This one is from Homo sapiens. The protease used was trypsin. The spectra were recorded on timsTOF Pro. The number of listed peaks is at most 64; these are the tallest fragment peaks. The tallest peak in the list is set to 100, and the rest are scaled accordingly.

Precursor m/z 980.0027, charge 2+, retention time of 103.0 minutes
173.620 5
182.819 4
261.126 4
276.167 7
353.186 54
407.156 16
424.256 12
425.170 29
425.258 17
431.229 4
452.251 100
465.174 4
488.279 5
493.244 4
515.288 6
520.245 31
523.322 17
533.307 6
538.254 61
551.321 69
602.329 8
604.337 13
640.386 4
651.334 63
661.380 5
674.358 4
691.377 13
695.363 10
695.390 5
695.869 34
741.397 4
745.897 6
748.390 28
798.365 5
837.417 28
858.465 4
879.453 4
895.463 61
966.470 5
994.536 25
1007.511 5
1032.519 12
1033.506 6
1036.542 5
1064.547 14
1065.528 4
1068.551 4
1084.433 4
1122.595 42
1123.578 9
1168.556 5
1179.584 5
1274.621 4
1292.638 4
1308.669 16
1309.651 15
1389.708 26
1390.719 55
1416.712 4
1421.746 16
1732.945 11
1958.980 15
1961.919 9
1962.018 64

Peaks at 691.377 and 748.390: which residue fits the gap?
They sit 57.013 apart, and that matches glycine (G) (residue mass 57.021).

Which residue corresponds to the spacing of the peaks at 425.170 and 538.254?
Between the peaks lies a gap of 113.084, matching leucine or isoleucine (L/I), for which the residue mass is 113.084.

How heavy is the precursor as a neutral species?
Taking the proton mass 1.00728 off the m/z and then multiplying by 2 gives 1957.991 Da.

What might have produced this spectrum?
[Gln->pyro-Glu]-QDPTLLWQVFGSATGVTR
Confidence in the match: 99%

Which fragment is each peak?
276.167  y(2)
407.156  b(4)-H2O
425.170  b(4)
515.288  y(5)-H2O
520.245  b(5)-H2O
533.307  y(5)
538.254  b(5)
604.337  y(6)
651.334  b(6)
674.358  y(7)-NH3
691.377  y(7)
748.390  y(8)
837.417  b(7)
858.465  y(16)-NH3(2+)
895.463  y(9)
994.536  y(10)
1064.547  b(9)
1122.595  y(11)
1308.669  y(12)
1421.746  y(13)
1732.945  y(16)

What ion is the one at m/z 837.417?
For m/z 837.417, the assignment is b(7): the first 7 residues (QDPTLLW), charge 1+.